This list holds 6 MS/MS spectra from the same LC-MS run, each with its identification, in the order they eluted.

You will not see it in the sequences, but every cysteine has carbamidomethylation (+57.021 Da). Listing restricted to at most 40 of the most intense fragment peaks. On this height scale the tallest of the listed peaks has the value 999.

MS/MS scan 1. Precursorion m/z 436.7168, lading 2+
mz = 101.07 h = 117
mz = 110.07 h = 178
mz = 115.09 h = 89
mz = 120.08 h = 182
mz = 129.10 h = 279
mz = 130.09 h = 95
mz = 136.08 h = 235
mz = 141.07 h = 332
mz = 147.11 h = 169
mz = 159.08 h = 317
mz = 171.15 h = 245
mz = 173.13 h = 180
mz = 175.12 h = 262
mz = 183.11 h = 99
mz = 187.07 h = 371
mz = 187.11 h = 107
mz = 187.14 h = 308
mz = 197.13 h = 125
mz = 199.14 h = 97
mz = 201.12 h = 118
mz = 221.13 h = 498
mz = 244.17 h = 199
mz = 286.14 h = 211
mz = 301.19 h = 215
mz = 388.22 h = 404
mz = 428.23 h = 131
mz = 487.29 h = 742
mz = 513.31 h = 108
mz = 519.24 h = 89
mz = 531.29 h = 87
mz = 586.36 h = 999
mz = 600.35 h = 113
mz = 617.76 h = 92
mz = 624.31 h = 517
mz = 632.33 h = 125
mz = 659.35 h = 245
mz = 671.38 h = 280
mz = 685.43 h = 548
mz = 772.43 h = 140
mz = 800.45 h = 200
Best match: TFSAYQR
Match confidence: probable, 90%
Labelled peaks:
mz = 101.07 h = 117 id = Q immonium
mz = 110.07 h = 178 id = ?
mz = 115.09 h = 89 id = ?
mz = 120.08 h = 182 id = F immonium
mz = 129.10 h = 279 id = ?
mz = 130.09 h = 95 id = ?
mz = 136.08 h = 235 id = Y immonium
mz = 141.07 h = 332 id = ?
mz = 147.11 h = 169 id = ?
mz = 159.08 h = 317 id = ?
mz = 171.15 h = 245 id = ?
mz = 173.13 h = 180 id = ?
mz = 175.12 h = 262 id = y1
mz = 183.11 h = 99 id = ?
mz = 187.07 h = 371 id = ?
mz = 187.11 h = 107 id = ?
mz = 187.14 h = 308 id = ?
mz = 197.13 h = 125 id = ?
mz = 199.14 h = 97 id = ?
mz = 201.12 h = 118 id = ?
mz = 221.13 h = 498 id = a2
mz = 244.17 h = 199 id = ?
mz = 286.14 h = 211 id = ?
mz = 301.19 h = 215 id = ?
mz = 388.22 h = 404 id = ?
mz = 428.23 h = 131 id = ?
mz = 487.29 h = 742 id = ?
mz = 513.31 h = 108 id = ?
mz = 519.24 h = 89 id = ?
mz = 531.29 h = 87 id = ?
mz = 586.36 h = 999 id = ?
mz = 600.35 h = 113 id = ?
mz = 617.76 h = 92 id = ?
mz = 624.31 h = 517 id = y5
mz = 632.33 h = 125 id = ?
mz = 659.35 h = 245 id = ?
mz = 671.38 h = 280 id = ?
mz = 685.43 h = 548 id = ?
mz = 772.43 h = 140 id = ?
mz = 800.45 h = 200 id = ?

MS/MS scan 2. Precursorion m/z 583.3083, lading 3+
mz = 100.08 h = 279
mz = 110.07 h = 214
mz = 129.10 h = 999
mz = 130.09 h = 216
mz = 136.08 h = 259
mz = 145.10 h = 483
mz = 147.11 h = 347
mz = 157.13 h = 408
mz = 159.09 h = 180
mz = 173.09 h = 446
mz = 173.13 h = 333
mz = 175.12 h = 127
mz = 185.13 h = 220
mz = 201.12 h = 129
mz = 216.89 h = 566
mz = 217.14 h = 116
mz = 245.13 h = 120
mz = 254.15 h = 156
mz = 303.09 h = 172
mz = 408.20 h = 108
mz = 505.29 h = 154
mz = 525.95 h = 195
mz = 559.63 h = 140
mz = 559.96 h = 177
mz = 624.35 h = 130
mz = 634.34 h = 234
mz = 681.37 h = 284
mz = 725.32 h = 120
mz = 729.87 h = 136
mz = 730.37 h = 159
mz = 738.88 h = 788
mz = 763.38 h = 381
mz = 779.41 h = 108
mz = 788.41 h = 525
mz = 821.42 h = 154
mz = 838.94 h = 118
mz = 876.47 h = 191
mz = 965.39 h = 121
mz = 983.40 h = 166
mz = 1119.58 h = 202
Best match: ATVDNKDKLEETSGLK
Match confidence: confident, 99%
Labelled peaks:
mz = 100.08 h = 279 id = ?
mz = 110.07 h = 214 id = ?
mz = 129.10 h = 999 id = y1-18
mz = 130.09 h = 216 id = y1-17
mz = 136.08 h = 259 id = ?
mz = 145.10 h = 483 id = a2
mz = 147.11 h = 347 id = y1
mz = 157.13 h = 408 id = ?
mz = 159.09 h = 180 id = ?
mz = 173.09 h = 446 id = b2
mz = 173.13 h = 333 id = TV-28 internal
mz = 175.12 h = 127 id = ?
mz = 185.13 h = 220 id = ?
mz = 201.12 h = 129 id = TV internal
mz = 216.89 h = 566 id = ?
mz = 217.14 h = 116 id = ?
mz = 245.13 h = 120 id = ?
mz = 254.15 h = 156 id = b3-18
mz = 303.09 h = 172 id = ?
mz = 408.20 h = 108 id = ?
mz = 505.29 h = 154 id = y5
mz = 525.95 h = 195 id = y14^3
mz = 559.63 h = 140 id = y15^3
mz = 559.96 h = 177 id = y15^3 13C
mz = 624.35 h = 130 id = y11^2
mz = 634.34 h = 234 id = y6
mz = 681.37 h = 284 id = y12^2
mz = 725.32 h = 120 id = ?
mz = 729.87 h = 136 id = y13-18^2
mz = 730.37 h = 159 id = y13-17^2
mz = 738.88 h = 788 id = y13^2
mz = 763.38 h = 381 id = y7
mz = 779.41 h = 108 id = y14-18^2
mz = 788.41 h = 525 id = y14^2
mz = 821.42 h = 154 id = ?
mz = 838.94 h = 118 id = y15^2
mz = 876.47 h = 191 id = y8
mz = 965.39 h = 121 id = ?
mz = 983.40 h = 166 id = ?
mz = 1119.58 h = 202 id = y10

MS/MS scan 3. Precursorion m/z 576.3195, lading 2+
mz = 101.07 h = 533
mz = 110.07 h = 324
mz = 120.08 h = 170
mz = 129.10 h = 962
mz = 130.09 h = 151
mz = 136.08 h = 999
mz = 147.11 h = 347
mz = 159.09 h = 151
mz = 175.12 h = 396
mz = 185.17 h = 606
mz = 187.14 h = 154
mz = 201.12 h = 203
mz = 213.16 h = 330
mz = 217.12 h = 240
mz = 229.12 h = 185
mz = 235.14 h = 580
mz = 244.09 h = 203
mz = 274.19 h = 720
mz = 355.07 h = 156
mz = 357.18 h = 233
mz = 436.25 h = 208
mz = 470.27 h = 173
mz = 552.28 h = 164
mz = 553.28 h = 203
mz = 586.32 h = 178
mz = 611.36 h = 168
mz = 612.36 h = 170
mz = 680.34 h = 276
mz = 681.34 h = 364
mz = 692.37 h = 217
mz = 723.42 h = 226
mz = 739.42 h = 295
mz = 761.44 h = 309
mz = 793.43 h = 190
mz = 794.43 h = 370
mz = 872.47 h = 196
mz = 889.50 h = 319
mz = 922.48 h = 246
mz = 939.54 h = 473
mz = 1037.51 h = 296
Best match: VYQEASTILK
Match confidence: probable, 90%
Labelled peaks:
mz = 101.07 h = 533 id = Q immonium
mz = 110.07 h = 324 id = ?
mz = 120.08 h = 170 id = ?
mz = 129.10 h = 962 id = y1-18
mz = 130.09 h = 151 id = y1-17
mz = 136.08 h = 999 id = Y immonium
mz = 147.11 h = 347 id = y1
mz = 159.09 h = 151 id = ?
mz = 175.12 h = 396 id = ?
mz = 185.17 h = 606 id = ?
mz = 187.14 h = 154 id = ?
mz = 201.12 h = 203 id = ?
mz = 213.16 h = 330 id = ?
mz = 217.12 h = 240 id = ?
mz = 229.12 h = 185 id = ?
mz = 235.14 h = 580 id = a2
mz = 244.09 h = 203 id = ?
mz = 274.19 h = 720 id = ?
mz = 355.07 h = 156 id = ?
mz = 357.18 h = 233 id = ?
mz = 436.25 h = 208 id = y8-18^2
mz = 470.27 h = 173 id = ?
mz = 552.28 h = 164 id = ?
mz = 553.28 h = 203 id = ?
mz = 586.32 h = 178 id = ?
mz = 611.36 h = 168 id = ?
mz = 612.36 h = 170 id = ?
mz = 680.34 h = 276 id = ?
mz = 681.34 h = 364 id = ?
mz = 692.37 h = 217 id = ?
mz = 723.42 h = 226 id = ?
mz = 739.42 h = 295 id = ?
mz = 761.44 h = 309 id = y7
mz = 793.43 h = 190 id = ?
mz = 794.43 h = 370 id = ?
mz = 872.47 h = 196 id = y8-17
mz = 889.50 h = 319 id = y8
mz = 922.48 h = 246 id = ?
mz = 939.54 h = 473 id = ?
mz = 1037.51 h = 296 id = ?

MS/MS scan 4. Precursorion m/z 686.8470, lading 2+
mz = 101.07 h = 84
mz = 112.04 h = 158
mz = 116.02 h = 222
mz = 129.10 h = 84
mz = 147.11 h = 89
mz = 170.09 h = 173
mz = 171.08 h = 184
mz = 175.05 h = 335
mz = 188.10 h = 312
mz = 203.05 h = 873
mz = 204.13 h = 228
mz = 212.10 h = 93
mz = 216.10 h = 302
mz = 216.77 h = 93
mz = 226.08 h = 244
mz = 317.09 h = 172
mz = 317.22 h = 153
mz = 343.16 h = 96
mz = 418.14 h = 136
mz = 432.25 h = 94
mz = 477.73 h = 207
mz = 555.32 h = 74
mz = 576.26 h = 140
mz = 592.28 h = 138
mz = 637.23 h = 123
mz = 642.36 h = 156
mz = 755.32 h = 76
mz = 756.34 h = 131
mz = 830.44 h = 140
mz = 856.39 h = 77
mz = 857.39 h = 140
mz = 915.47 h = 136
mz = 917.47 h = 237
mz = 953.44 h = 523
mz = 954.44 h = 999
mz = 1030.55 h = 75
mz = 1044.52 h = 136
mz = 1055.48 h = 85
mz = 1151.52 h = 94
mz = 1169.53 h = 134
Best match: AASVECISPVSPR
Match confidence: probable, 90%
Labelled peaks:
mz = 101.07 h = 84 id = ?
mz = 112.04 h = 158 id = ?
mz = 116.02 h = 222 id = ?
mz = 129.10 h = 84 id = ?
mz = 147.11 h = 89 id = ?
mz = 170.09 h = 173 id = ?
mz = 171.08 h = 184 id = ?
mz = 175.05 h = 335 id = ?
mz = 188.10 h = 312 id = ?
mz = 203.05 h = 873 id = ?
mz = 204.13 h = 228 id = ?
mz = 212.10 h = 93 id = b3-18
mz = 216.10 h = 302 id = ?
mz = 216.77 h = 93 id = ?
mz = 226.08 h = 244 id = ?
mz = 317.09 h = 172 id = ?
mz = 317.22 h = 153 id = ?
mz = 343.16 h = 96 id = ?
mz = 418.14 h = 136 id = ?
mz = 432.25 h = 94 id = ?
mz = 477.73 h = 207 id = ?
mz = 555.32 h = 74 id = y5
mz = 576.26 h = 140 id = ?
mz = 592.28 h = 138 id = ?
mz = 637.23 h = 123 id = ?
mz = 642.36 h = 156 id = y6
mz = 755.32 h = 76 id = ?
mz = 756.34 h = 131 id = ?
mz = 830.44 h = 140 id = ?
mz = 856.39 h = 77 id = ?
mz = 857.39 h = 140 id = ?
mz = 915.47 h = 136 id = y8
mz = 917.47 h = 237 id = ?
mz = 953.44 h = 523 id = ?
mz = 954.44 h = 999 id = ?
mz = 1030.55 h = 75 id = ?
mz = 1044.52 h = 136 id = y9
mz = 1055.48 h = 85 id = ?
mz = 1151.52 h = 94 id = ?
mz = 1169.53 h = 134 id = ?
Apparently also in the isolation window: VDQLSGEQEVLR (2+), giving b3 343.16, y7 830.44, y8 917.47, y9 1030.55

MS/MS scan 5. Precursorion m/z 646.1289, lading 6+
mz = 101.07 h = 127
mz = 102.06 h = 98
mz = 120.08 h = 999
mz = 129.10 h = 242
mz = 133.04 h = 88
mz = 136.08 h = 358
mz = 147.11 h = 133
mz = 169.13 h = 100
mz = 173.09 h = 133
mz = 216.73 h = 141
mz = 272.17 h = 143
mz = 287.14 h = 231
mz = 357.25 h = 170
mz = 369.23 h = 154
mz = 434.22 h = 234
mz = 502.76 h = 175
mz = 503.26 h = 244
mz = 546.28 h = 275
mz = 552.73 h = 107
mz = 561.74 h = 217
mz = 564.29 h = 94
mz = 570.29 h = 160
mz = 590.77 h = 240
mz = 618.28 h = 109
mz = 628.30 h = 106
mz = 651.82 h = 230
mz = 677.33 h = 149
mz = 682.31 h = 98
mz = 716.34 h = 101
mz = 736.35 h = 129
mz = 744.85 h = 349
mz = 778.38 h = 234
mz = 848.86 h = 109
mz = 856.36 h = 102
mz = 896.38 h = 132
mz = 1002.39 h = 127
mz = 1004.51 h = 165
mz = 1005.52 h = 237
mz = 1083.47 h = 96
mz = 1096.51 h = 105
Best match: EKEDAHADPEIQPMKEDDGTFGEYSDAEDHKPLK
Match confidence: probable, 90%
Labelled peaks:
mz = 101.07 h = 127 id = Q immonium
mz = 102.06 h = 98 id = a1
mz = 120.08 h = 999 id = F immonium
mz = 129.10 h = 242 id = y1-18
mz = 133.04 h = 88 id = ?
mz = 136.08 h = 358 id = Y immonium
mz = 147.11 h = 133 id = y1
mz = 169.13 h = 100 id = ?
mz = 173.09 h = 133 id = ?
mz = 216.73 h = 141 id = ?
mz = 272.17 h = 143 id = ?
mz = 287.14 h = 231 id = ?
mz = 357.25 h = 170 id = y3
mz = 369.23 h = 154 id = y6^2
mz = 434.22 h = 234 id = ?
mz = 502.76 h = 175 id = ?
mz = 503.26 h = 244 id = ?
mz = 546.28 h = 275 id = ?
mz = 552.73 h = 107 id = b10-18^2
mz = 561.74 h = 217 id = b10^2
mz = 564.29 h = 94 id = ?
mz = 570.29 h = 160 id = y10^2
mz = 590.77 h = 240 id = ?
mz = 618.28 h = 109 id = b11^2
mz = 628.30 h = 106 id = ?
mz = 651.82 h = 230 id = y11^2
mz = 677.33 h = 149 id = ?
mz = 682.31 h = 98 id = b12^2
mz = 716.34 h = 101 id = y12^2
mz = 736.35 h = 129 id = y13-17^2
mz = 744.85 h = 349 id = y13^2
mz = 778.38 h = 234 id = ?
mz = 848.86 h = 109 id = ?
mz = 856.36 h = 102 id = ?
mz = 896.38 h = 132 id = b8
mz = 1002.39 h = 127 id = ?
mz = 1004.51 h = 165 id = ?
mz = 1005.52 h = 237 id = ?
mz = 1083.47 h = 96 id = ?
mz = 1096.51 h = 105 id = ?

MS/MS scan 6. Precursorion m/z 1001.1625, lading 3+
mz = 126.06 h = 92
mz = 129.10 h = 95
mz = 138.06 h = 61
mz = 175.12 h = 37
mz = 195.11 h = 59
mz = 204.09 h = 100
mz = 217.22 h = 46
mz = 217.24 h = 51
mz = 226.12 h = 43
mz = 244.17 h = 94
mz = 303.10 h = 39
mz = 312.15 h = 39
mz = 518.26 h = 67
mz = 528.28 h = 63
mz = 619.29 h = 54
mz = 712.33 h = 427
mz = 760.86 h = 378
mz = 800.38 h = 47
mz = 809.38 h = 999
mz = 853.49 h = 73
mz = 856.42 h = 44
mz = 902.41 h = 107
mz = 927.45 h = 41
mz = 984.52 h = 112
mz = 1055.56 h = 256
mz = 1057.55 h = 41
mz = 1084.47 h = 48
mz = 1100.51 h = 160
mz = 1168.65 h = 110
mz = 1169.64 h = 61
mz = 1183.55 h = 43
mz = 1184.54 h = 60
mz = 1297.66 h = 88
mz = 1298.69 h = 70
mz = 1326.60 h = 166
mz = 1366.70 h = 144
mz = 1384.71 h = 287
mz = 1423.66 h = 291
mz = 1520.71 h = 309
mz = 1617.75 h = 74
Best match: KAPQSLEVMAIESPPPPEPTPADCQSPK
Match confidence: probable, 90%
Labelled peaks:
mz = 126.06 h = 92 id = ?
mz = 129.10 h = 95 id = y1-18
mz = 138.06 h = 61 id = ?
mz = 175.12 h = 37 id = ?
mz = 195.11 h = 59 id = PP internal
mz = 204.09 h = 100 id = ?
mz = 217.22 h = 46 id = ?
mz = 217.24 h = 51 id = ?
mz = 226.12 h = 43 id = PQ internal
mz = 244.17 h = 94 id = y2
mz = 303.10 h = 39 id = ?
mz = 312.15 h = 39 id = ?
mz = 518.26 h = 67 id = PPPPE internal
mz = 528.28 h = 63 id = b10^2
mz = 619.29 h = 54 id = y5
mz = 712.33 h = 427 id = y13^2
mz = 760.86 h = 378 id = y14^2
mz = 800.38 h = 47 id = y15-18^2
mz = 809.38 h = 999 id = y15^2
mz = 853.49 h = 73 id = ?
mz = 856.42 h = 44 id = ?
mz = 902.41 h = 107 id = y8
mz = 927.45 h = 41 id = ?
mz = 984.52 h = 112 id = b9
mz = 1055.56 h = 256 id = b10
mz = 1057.55 h = 41 id = ?
mz = 1084.47 h = 48 id = ?
mz = 1100.51 h = 160 id = y10
mz = 1168.65 h = 110 id = b11
mz = 1169.64 h = 61 id = ?
mz = 1183.55 h = 43 id = ?
mz = 1184.54 h = 60 id = ?
mz = 1297.66 h = 88 id = ?
mz = 1298.69 h = 70 id = ?
mz = 1326.60 h = 166 id = y12
mz = 1366.70 h = 144 id = b13-18
mz = 1384.71 h = 287 id = b13
mz = 1423.66 h = 291 id = y13
mz = 1520.71 h = 309 id = y14
mz = 1617.75 h = 74 id = ?

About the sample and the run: Material from Homo sapiens was analysed. Non-targeted proteomics of post-mortem brain tissue from Parkinson's disease patients with a GBA1 mutation, idiopathic Parkinson's disease patients and matched controls. The study asks how protein levels and pathways differ between these groups across five brain regions. Conditions of this sample: material: brain tissue; clinical group: idiopathic Parkinson's disease. Cleaved with trypsin. Instrument used: Q Exactive HF. Fragmentation used: HCD.